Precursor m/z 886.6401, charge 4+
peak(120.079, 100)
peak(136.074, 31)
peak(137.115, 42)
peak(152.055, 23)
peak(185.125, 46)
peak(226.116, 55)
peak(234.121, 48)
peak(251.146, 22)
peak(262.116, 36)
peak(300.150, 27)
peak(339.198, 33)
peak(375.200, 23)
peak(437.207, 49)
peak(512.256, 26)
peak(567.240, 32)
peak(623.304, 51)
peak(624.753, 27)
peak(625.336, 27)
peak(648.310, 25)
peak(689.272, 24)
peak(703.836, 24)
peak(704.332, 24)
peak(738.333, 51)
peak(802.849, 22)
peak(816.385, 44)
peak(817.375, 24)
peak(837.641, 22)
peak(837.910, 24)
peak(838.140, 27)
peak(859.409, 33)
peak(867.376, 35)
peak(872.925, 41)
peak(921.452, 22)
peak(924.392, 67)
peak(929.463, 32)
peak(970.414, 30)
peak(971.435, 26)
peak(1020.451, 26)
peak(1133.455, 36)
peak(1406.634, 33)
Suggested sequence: NFLHLTDK[+8.0142]DGEQPQILLEDS[+79.9663]S[+79.9663]AGEDSVHDR[+10.0083] - 0.99
Modifications: a heavy SILAC label on K8, phosphorylation on S20, phosphorylation on S21 and a heavy SILAC label on R30; Elemental formula: C130[13C]12H223N35[15N]6O60P2; Calculated monoisotopic mass: 3542.5359 Da; Precursor error: -1.3 ppm; Intensity explained: 67%; Cleavages seen: 16 of 29; From protein: Ubiquitin carboxyl-terminal hydrolase 47 (USP47, Q96K76)
Interpreted peaks: 185.13 = y1, 300.15 = y2, 437.21 = y3, 623.30 = y5, 738.33 = y6, 867.38 = y7, 924.39 = y8, 1133.46 = y19^2+, 262.12 = b2, 375.20 = b3, 512.26 = b4, 625.34 = b5, 703.84 = b12^2+, 816.39 = b14^2+, 872.93 = b15^2+, 929.46 = b16^2+, 1020.45 = y18-98^2+, 234.12 = a2, 226.12 = internal QP, 251.15 = internal LH, 339.20 = internal PQI, 120.08 = imm. F, 704.33 = b12^2+ 13C

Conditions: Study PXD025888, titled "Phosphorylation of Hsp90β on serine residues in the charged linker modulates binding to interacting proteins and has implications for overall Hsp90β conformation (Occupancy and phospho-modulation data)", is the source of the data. The material is from Homo sapiens. The mass spectrometer used for acquisition was Orbitrap Fusion.